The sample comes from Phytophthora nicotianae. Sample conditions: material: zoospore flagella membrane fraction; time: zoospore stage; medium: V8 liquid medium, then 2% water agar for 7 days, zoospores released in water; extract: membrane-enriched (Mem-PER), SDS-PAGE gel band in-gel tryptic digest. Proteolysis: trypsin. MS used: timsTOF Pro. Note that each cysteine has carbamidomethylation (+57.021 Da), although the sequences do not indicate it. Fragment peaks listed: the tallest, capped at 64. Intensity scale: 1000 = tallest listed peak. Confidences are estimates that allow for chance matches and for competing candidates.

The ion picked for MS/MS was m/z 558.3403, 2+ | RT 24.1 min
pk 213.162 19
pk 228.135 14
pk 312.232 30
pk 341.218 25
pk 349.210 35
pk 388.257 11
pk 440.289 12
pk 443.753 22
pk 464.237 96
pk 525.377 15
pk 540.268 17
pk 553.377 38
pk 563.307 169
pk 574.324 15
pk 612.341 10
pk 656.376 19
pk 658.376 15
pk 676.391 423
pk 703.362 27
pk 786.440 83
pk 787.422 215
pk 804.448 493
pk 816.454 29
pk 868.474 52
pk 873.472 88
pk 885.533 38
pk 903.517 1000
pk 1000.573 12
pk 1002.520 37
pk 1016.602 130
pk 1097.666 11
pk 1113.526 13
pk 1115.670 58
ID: VIVQLVDTTK 99%
Modified residues: none; Theoretical neutral mass: 1114.6598 Da; Intensity explained: 88%; Bond coverage: 7 of 9; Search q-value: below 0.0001; Order taken from the database: T8-K10
Ion assignments:
213.162 b2
228.135 int(VQ)
312.232 b3
341.218 int(IVQ)
349.210 y3
440.289 b4
443.753 y8-NH3++
464.237 y4
525.377 a5
553.377 b5
563.307 y5
658.376 y6-H2O
676.391 y6
786.440 y7-H2O
787.422 y7-NH3
804.448 y7
903.517 y8
1016.602 y9
1115.670 parent